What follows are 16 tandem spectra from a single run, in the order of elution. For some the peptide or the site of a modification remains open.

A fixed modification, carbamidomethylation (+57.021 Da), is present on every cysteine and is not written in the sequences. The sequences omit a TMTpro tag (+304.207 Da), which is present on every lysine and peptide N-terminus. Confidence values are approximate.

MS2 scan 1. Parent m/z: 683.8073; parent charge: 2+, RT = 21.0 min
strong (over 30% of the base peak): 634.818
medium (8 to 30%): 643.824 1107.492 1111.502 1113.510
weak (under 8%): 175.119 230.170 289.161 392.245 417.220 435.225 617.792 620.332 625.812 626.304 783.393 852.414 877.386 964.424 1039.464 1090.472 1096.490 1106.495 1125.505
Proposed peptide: SGGGGYS[Phospho]QNR
Certainty: very strong, 99%
Annotated peaks: 175.12 y1 | 289.16 y2 | 417.22 y3 | 392.25 b1 | 620.33 b5 | 783.39 b6 | 877.39 y9-H3PO4 | 852.41 b7-H3PO4 | 634.82 parent-H3PO4 2+

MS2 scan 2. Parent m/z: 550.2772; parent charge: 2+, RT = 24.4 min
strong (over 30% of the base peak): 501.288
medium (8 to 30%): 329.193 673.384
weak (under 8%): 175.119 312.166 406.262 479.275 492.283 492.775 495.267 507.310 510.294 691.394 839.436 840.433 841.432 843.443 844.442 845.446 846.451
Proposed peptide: TTPS[Phospho]PGR
Certainty: very strong, 98%
Annotated peaks: 175.12 y1 | 329.19 y3 | 406.26 b1 | 507.31 b2 | 312.17 y3-NH3 | 495.27 y5-H3PO4 | 673.38 b4-H3PO4 | 501.29 parent-H3PO4 2+

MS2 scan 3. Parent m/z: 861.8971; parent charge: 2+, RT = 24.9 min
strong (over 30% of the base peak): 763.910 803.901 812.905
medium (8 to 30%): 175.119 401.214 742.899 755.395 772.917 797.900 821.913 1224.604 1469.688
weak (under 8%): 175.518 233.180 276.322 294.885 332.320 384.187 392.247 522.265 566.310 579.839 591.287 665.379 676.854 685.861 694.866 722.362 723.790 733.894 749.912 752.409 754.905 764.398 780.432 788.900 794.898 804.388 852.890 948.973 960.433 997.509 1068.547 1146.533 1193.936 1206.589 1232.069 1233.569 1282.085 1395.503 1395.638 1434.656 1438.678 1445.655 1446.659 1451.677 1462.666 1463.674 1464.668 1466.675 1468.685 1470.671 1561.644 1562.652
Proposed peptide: SSSVSSSAASS[Phospho]PER
Certainty: strong, 90%
Also possible: SSSVSSSAAS[Phospho]SPER - very weak, 10%
The doubt is over which residue is modified.
Annotated peaks for the leading candidate: 175.12 y1 | 401.21 y3 | 392.25 b1 | 566.31 b3 | 665.38 b4 | 752.41 b5 | 997.51 b8 | 1068.55 b9 | 384.19 y3-NH3 | 960.43 y10-H3PO4 | 1146.53 y12-H3PO4 | 1233.57 y13-H3PO4 | 1224.60 b11-H3PO4 | 812.91 parent-H3PO4 2+ | 852.89 parent-H2O 2+

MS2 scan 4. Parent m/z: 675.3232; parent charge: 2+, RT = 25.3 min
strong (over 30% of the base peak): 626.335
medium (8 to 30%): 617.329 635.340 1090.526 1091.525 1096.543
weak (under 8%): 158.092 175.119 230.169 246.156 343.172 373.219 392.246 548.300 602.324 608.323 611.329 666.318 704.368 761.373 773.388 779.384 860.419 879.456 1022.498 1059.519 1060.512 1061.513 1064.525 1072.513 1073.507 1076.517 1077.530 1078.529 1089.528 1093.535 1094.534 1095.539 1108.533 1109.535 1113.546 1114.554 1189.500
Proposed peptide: SSS[Phospho]SGSLNAR
Certainty: moderate, 65%
Also possible: SS[Phospho]SSGSLNAR - very weak, 30%
The doubt is over which residue is modified.
Annotated peaks for the leading candidate: 175.12 y1 | 246.16 y2 | 704.37 y7 | 392.25 b1 | 158.09 y1-NH3 | 343.17 y3-NH3 | 773.39 y8-H3PO4 | 860.42 y9-H3PO4 | 548.30 b3-H3PO4 | 779.38 b6-H3PO4 | 626.34 parent-H3PO4 2+ | 666.32 parent-H2O 2+

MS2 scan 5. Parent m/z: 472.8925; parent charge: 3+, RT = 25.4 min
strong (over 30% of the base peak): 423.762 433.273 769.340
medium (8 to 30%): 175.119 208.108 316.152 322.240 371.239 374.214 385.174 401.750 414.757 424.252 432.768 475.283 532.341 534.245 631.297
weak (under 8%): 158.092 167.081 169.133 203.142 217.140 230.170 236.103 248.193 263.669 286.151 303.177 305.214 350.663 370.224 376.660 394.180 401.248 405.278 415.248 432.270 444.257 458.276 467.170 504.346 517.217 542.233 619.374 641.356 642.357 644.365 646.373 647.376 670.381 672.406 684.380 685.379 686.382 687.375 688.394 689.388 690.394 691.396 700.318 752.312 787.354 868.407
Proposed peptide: QVSS[Phospho]PCAQR
Certainty: very strong, 98%
Annotated peaks: 175.12 y1 | 303.18 y2 | 374.21 y3 | 534.25 y4 | 631.30 y5 | 316.15 y5 2+ | 433.27 b1 | 532.34 b2 | 619.37 b3 | 158.09 y1-NH3 | 286.15 y2-NH3 | 517.22 y4-NH3 | 700.32 y6-H3PO4 | 350.66 y6-H3PO4 2+ | 787.35 y7-H3PO4 | 394.18 y7-H3PO4 2+ | 688.39 b4-H3PO4 | 769.34 b4-NH3 | 405.28 a1 | 504.35 a2 | 305.21 whole tag

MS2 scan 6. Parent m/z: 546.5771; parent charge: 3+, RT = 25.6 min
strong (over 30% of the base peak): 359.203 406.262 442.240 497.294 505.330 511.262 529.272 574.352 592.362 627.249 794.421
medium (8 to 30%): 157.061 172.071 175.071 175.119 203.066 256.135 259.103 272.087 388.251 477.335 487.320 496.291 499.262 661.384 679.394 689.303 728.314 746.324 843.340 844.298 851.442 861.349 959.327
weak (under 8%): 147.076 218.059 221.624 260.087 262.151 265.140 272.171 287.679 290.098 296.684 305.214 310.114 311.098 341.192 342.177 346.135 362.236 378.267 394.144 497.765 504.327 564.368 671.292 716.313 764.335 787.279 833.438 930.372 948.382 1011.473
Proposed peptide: TVSSDGCST[Phospho]PSR
Certainty: very strong, 98%
Annotated peaks: 175.12 y1 | 262.15 y2 | 359.20 y3 | 627.25 y5 | 787.28 y6 | 394.14 y6 2+ | 844.30 y7 | 959.33 y8 | 406.26 b1 | 505.33 b2 | 592.36 b3 | 679.39 b4 | 794.42 b5 | 851.44 b6 | 1011.47 b7 | 341.19 y3-H2O | 342.18 y3-NH3 | 442.24 y4-H3PO4 | 221.62 y4-H3PO4 2+ | 529.27 y5-H3PO4 | 265.14 y5-H3PO4 2+ | 689.30 y6-H3PO4 | 746.32 y7-H3PO4 | 861.35 y8-H3PO4 | 948.38 y9-H3PO4 | 487.32 b2-H2O | 574.35 b3-H2O | 661.38 b4-H2O | 833.44 b6-H2O | 378.27 a1 | 477.34 a2 | 564.37 a3 | 147.08 int(SS-CO) | 157.06 int(SS-H2O) | 175.07 int(SS) | 203.07 int(SD) | 218.06 int(GC) | 260.09 int(SDG) | 272.09 int(SSD-H2O) | 290.10 int(SSD) | 305.21 whole tag

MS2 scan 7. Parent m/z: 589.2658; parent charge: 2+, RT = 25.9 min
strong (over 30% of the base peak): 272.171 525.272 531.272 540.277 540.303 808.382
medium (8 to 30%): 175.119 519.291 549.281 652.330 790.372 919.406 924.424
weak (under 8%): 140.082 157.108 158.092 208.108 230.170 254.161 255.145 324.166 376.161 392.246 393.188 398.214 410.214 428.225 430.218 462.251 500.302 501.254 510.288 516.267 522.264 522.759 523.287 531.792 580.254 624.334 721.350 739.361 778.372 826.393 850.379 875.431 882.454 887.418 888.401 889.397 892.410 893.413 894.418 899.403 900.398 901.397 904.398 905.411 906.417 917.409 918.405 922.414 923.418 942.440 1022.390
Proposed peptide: SMESS[Phospho]PR
Certainty: very strong, 99%
Annotated peaks: 175.12 y1 | 272.17 y2 | 392.25 b1 | 523.29 b2 | 652.33 b3 | 739.36 b4 | 157.11 y1-H2O | 158.09 y1-NH3 | 254.16 y2-H2O | 255.15 y2-NH3 | 428.23 y4-H3PO4 | 721.35 b4-H2O | 808.38 b5-H3PO4 | 624.33 a3 | 540.28 parent-H3PO4 2+ | 580.25 parent-H2O 2+

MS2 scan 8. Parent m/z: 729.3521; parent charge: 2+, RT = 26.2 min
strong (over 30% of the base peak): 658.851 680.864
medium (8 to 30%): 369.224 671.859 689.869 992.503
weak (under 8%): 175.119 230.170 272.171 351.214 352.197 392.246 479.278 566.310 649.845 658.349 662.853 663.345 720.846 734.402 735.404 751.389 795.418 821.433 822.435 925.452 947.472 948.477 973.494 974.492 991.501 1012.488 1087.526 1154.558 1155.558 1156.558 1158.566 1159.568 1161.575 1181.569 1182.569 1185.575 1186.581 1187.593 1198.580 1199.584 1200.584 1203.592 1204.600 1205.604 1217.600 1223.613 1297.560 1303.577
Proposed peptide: SSSPASTS[Phospho]PPR
Certainty: strong, 85%
Also possible: SSSPAST[Phospho]SPPR - very weak, 5%
The doubt is over which residue is modified.
Annotated peaks for the leading candidate: 175.12 y1 | 272.17 y2 | 369.22 y3 | 392.25 b1 | 479.28 b2 | 566.31 b3 | 734.40 b5 | 821.43 b6 | 351.21 y3-H2O | 352.20 y3-NH3 | 991.50 b8-H3PO4

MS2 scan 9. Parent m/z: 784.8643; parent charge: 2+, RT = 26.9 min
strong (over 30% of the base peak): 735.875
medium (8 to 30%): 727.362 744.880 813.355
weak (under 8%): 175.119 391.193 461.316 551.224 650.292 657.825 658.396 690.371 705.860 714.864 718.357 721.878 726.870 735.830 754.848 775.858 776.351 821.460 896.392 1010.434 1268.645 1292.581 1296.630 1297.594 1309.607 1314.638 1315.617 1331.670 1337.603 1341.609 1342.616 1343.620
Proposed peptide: RNT[Phospho]YVCSER
Certainty: very strong, 99%
Annotated peaks: 175.12 y1 | 391.19 y3 | 551.22 y4 | 650.29 y5 | 813.36 y6 | 461.32 b1 | 896.39 y7-H3PO4 | 1010.43 y8-H3PO4 | 658.40 b3-H3PO4 | 821.46 b4-H3PO4 | 1296.63 b8-H3PO4 | 735.88 parent-H3PO4 2+ | 775.86 parent-H2O 2+ | 776.35 parent-NH3 2+

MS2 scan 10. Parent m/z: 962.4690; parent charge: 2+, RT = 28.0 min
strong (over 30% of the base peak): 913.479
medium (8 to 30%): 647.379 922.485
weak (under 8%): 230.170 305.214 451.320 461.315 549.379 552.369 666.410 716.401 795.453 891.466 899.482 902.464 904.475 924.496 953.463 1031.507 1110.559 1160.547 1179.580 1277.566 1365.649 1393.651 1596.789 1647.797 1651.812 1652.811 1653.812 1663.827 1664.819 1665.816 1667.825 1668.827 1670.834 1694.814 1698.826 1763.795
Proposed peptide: RADS[Phospho]GEEENTK
Certainty: very strong, 99%
Annotated peaks: 451.32 y1 | 552.37 y2 | 666.41 y3 | 795.45 y4 | 924.50 y5 | 1110.56 y7 | 1277.57 y8 | 461.32 b1 | 647.38 b3 | 1179.58 y8-H3PO4 | 1365.65 y10-H3PO4 | 716.40 b4-H3PO4 | 902.46 b6-H3PO4 | 1031.51 b7-H3PO4 | 1160.55 b8-H3PO4 | 913.48 parent-H3PO4 2+ | 953.46 parent-H2O 2+ | 305.21 whole tag

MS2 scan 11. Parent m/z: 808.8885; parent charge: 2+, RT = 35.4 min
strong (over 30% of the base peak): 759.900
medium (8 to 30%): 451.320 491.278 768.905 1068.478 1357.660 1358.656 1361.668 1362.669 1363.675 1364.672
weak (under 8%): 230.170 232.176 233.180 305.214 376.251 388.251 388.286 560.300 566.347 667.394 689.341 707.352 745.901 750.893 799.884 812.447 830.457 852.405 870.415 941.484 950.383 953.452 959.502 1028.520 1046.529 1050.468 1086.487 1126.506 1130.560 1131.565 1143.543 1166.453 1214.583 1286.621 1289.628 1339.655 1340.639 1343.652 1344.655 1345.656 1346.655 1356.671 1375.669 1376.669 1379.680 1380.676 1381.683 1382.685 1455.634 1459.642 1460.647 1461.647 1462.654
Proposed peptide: ADS[Phospho]EYTDK
Certainty: very strong, 99%
Annotated peaks: 451.32 y1 | 566.35 y2 | 667.39 y3 | 830.46 y4 | 959.50 y5 | 1126.51 y6 | 376.25 b1 | 491.28 b2 | 950.38 b5 | 1166.45 b7 | 812.45 y4-H2O | 941.48 y5-H2O | 1028.52 y6-H3PO4 | 1143.54 y7-H3PO4 | 560.30 b3-H3PO4 | 689.34 b4-H3PO4 | 852.41 b5-H3PO4 | 953.45 b6-H3PO4 | 1068.48 b7-H3PO4 | 759.90 parent-H3PO4 2+ | 799.88 parent-H2O 2+ | 305.21 whole tag

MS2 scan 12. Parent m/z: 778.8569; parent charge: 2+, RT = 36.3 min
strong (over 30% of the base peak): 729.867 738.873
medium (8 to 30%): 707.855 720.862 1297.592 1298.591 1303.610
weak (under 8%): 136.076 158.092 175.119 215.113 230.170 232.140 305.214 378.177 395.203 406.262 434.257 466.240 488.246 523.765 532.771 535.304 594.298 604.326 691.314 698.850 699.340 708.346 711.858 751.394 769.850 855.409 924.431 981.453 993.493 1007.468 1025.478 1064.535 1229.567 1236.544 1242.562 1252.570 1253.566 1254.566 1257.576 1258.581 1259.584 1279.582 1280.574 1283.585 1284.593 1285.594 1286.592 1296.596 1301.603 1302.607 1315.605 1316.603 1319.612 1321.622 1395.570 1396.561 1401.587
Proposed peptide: ETS[Phospho]FNQAYGR
Certainty: very strong, 99%
Annotated peaks: 175.12 y1 | 232.14 y2 | 395.20 y3 | 466.24 y4 | 594.30 y5 | 708.35 y6 | 855.41 y7 | 434.26 b1 | 535.30 b2 | 158.09 y1-NH3 | 215.11 y2-NH3 | 378.18 y3-NH3 | 691.31 y6-NH3 | 924.43 y8-H3PO4 | 1025.48 y9-H3PO4 | 604.33 b3-H3PO4 | 751.39 b4-H3PO4 | 993.49 b6-H3PO4 | 1064.54 b7-H3PO4 | 406.26 a1 | 729.87 parent-H3PO4 2+ | 769.85 parent-H2O 2+ | 136.08 imm. Y | 305.21 whole tag

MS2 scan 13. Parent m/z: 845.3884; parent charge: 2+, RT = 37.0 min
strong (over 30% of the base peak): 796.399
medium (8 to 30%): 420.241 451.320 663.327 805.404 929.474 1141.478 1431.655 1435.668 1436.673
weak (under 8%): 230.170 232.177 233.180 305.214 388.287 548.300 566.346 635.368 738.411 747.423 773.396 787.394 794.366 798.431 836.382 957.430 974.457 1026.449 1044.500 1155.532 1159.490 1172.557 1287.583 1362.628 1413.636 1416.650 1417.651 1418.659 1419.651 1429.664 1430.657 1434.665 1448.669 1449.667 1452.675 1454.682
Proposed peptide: DQDMYS[Phospho]DK
Certainty: very strong, 99%
Annotated peaks: 451.32 y1 | 566.35 y2 | 420.24 b1 | 548.30 b2 | 663.33 b3 | 794.37 b4 | 957.43 b5 | 635.37 y3-H3PO4 | 798.43 y4-H3PO4 | 929.47 y5-H3PO4 | 1044.50 y6-H3PO4 | 1172.56 y7-H3PO4 | 1026.45 b6-H3PO4 | 1141.48 b7-H3PO4 | 796.40 parent-H3PO4 2+ | 836.38 parent-H2O 2+ | 305.21 whole tag

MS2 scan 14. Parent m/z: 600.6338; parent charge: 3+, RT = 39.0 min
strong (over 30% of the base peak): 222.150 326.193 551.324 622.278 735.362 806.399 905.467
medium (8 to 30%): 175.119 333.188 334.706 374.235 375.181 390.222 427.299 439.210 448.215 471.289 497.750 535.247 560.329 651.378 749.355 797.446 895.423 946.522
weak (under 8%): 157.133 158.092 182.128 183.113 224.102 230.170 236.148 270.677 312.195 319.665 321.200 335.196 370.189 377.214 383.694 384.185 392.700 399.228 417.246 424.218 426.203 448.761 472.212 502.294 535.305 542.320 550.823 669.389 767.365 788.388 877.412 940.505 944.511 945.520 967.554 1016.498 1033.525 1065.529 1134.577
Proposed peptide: S[Phospho]PPTQVAISSDSAR
Certainty: very strong, 99%
Annotated peaks: 175.12 y1 | 333.19 y3 | 448.22 y4 | 535.25 y5 | 622.28 y6 | 735.36 y7 | 806.40 y8 | 905.47 y9 | 1033.53 y10 | 1134.58 y11 | 472.21 b1 | 767.37 b4 | 895.42 b5 | 1065.53 b7 | 158.09 y1-NH3 | 788.39 y8-H2O | 1016.50 y10-NH3 | 471.29 b2-H3PO4 | 669.39 b4-H3PO4 | 749.36 b4-H2O | 797.45 b5-H3PO4 | 877.41 b5-H2O | 967.55 b7-H3PO4 | 424.22 int(PPTQ)

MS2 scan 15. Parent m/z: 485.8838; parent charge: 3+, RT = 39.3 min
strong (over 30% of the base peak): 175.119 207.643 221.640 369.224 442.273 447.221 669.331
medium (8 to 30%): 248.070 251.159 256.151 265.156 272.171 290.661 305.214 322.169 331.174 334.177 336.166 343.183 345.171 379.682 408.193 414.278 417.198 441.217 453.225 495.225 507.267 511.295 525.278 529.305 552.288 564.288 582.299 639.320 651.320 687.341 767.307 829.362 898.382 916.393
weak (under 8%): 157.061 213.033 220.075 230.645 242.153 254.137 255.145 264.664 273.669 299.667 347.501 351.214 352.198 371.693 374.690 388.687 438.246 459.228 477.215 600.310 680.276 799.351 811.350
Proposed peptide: HSCSGSS[Phospho]PPR
Certainty: strong, 95%
Annotated peaks: 175.12 y1 | 272.17 y2 | 369.22 y3 | 680.28 y6 | 767.31 y7 | 442.27 b1 | 221.64 b1 2+ | 529.31 b2 | 265.16 b2 2+ | 345.17 b3 2+ | 388.69 b4 2+ | 417.20 b5 2+ | 255.15 y2-NH3 | 351.21 y3-H2O | 352.20 y3-NH3 | 438.25 y4-H3PO4 | 525.28 y5-H3PO4 | 582.30 y6-H3PO4 | 669.33 y7-H3PO4 | 829.36 y8-H3PO4 | 916.39 y9-H3PO4 | 511.30 b2-H2O | 256.15 b2-H2O 2+ | 336.17 b3-H2O 2+ | 379.68 b4-H2O 2+ | 408.19 b5-H2O 2+ | 495.23 b7-H3PO4 2+ | 414.28 a1 | 453.23 parent-H3PO4 3+ | 220.08 int(SC-CO) | 248.07 int(SC) | 305.21 whole tag

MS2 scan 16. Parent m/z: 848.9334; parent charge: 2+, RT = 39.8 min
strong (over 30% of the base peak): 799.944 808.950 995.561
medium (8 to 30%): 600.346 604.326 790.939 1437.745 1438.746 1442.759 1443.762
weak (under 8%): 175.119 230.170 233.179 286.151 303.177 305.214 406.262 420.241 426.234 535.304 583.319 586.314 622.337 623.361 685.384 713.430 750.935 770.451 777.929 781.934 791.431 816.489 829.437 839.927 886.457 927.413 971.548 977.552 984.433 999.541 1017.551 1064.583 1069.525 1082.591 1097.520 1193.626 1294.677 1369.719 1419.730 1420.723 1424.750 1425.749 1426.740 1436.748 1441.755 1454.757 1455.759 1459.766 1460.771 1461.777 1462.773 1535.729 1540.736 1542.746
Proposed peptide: TES[Phospho]PQGLPTVQR
Certainty: very strong, 99%
Annotated peaks: 175.12 y1 | 303.18 y2 | 600.35 y5 | 713.43 y6 | 770.45 y7 | 995.56 y9 | 406.26 b1 | 535.30 b2 | 927.41 b5 | 984.43 b6 | 1097.52 b7 | 286.15 y2-NH3 | 583.32 y5-NH3 | 977.55 y9-H2O | 1064.58 y10-H3PO4 | 1193.63 y11-H3PO4 | 604.33 b3-H3PO4 | 829.44 b5-H3PO4 | 886.46 b6-H3PO4 | 999.54 b7-H3PO4 | 1069.53 a7 | 799.94 parent-H3PO4 2+ | 839.93 parent-H2O 2+ | 426.23 int(PTVQ) | 305.21 whole tag

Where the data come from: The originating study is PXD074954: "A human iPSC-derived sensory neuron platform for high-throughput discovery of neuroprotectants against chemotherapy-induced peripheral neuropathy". Derived from Homo sapiens. The study builds a human iPSC-derived sensory neuron model of paclitaxel-induced axon degeneration and screens kinase inhibitors for neuroprotection, identifying STE20 kinases (MAP4K4, MINK1, TNIK) as targets. This dataset holds the 24 high-pH reversed-phase fractions of one TMTpro 18plex phosphoproteome multiplex, in which the compared conditions are mixed within each run. Conditions of this sample: run type: fraction series; extract: Fe-NTA phosphopeptide enrichment; fraction: 9. The proteins had been digested by trypsin. MS2 spectra: HCD, acquired on Orbitrap Ascend.